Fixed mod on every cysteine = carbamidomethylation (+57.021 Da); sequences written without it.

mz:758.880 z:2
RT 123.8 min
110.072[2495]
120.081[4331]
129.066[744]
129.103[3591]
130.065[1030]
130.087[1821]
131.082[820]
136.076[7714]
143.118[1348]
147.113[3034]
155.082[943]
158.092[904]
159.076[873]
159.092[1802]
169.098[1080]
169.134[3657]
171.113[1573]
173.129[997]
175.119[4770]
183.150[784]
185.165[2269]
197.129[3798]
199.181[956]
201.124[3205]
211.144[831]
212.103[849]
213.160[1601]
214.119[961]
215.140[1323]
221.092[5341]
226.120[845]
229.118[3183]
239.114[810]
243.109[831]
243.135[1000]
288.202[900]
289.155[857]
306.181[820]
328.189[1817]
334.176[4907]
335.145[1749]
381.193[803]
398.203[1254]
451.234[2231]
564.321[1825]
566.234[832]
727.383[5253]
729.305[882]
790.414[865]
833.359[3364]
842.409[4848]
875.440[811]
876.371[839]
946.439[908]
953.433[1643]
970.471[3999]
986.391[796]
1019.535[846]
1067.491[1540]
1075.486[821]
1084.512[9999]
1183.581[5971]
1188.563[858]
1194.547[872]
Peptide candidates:
  YGIVNQDYIM(+31.99)LR	0.90
Mods: dioxidation on M10
Formula: C67H105N17O21S
Calculated mass: 1515.7392 Da
Share of listed intensity explained: 53%
Bonds covered: 10 of 11
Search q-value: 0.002
Source protein: Large ribosomal subunit protein uL3 (rpl-3, P50880)
Organism: Caenorhabditis elegans
Precursor neutral mass: 1515.745 Da
Ions assigned:
136.076: imm. Y
143.118: internal GI-CO
158.092: y_1-NH3
171.113: internal GI
175.119: y_1
185.165: internal IV-CO
213.160: internal IV
214.119: internal VN
221.092: b_2
243.109: internal NQ
288.202: y_2
306.181: a_3
334.176: b_3
451.234: y_3
564.321: y_4
727.383: y_5
842.409: y_6
953.433: b_8
970.471: y_7
1067.491: y_8-NH3
1084.512: y_8
1183.581: y_9

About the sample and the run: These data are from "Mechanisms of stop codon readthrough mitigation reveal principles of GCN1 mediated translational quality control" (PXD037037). Species listed for the study: Caenorhabditis elegans and Homo sapiens. Enzyme: trypsin. Spectra were acquired by HCD fragmentation; the instrument was Q Exactive HF.